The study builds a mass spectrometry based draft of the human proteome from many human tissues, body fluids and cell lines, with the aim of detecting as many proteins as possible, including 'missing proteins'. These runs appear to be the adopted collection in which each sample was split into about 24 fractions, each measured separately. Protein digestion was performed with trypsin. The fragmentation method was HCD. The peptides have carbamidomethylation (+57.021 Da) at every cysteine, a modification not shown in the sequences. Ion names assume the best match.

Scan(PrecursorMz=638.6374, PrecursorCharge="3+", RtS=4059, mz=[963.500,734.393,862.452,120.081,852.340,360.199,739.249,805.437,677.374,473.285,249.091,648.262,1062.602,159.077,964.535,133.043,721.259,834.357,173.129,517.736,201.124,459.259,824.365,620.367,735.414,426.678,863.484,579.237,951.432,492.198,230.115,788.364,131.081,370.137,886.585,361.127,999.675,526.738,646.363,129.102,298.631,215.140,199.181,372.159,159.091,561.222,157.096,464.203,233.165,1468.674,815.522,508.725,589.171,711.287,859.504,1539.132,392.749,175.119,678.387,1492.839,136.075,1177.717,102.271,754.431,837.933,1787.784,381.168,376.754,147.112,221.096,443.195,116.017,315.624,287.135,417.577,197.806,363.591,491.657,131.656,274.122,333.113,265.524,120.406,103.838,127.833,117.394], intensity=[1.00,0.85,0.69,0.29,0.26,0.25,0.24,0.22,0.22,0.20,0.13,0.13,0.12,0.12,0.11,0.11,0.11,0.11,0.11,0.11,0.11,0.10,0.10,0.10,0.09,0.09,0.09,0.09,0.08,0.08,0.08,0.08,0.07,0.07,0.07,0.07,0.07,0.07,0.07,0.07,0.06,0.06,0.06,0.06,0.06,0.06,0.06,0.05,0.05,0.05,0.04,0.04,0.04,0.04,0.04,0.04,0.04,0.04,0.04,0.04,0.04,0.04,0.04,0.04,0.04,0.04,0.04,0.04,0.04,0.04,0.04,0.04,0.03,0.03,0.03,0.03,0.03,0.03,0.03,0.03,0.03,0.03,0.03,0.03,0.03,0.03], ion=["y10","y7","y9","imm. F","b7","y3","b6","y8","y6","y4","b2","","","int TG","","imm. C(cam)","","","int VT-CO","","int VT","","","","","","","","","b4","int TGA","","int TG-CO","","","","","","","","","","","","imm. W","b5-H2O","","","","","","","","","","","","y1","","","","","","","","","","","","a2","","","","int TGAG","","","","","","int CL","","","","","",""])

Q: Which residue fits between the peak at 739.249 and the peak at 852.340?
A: The spacing of 113.091 matches leucine or isoleucine (L/I), whose residue mass is 113.084.

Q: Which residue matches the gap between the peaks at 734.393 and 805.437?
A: The peaks are 71.044 apart, matching alanine (A) with residue mass 71.037.

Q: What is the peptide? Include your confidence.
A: M(ox)TGWSCLVTGAGGFLGQR
Assignment confidence: confident

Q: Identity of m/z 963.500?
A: The peak at m/z 963.500 comes from y10, that is, the last 10 residues (TGAGGFLGQR), charge 1+.

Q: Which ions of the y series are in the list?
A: y1, y3, y4, y6, y7, y8, y9 and y10.

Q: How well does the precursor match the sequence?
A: m/z calculated: 638.6381. Resulting error: -1.1 ppm.

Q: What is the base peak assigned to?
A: The peak at m/z 963.500 is assigned to y10, which represents the last 10 residues (TGAGGFLGQR), charge 1+.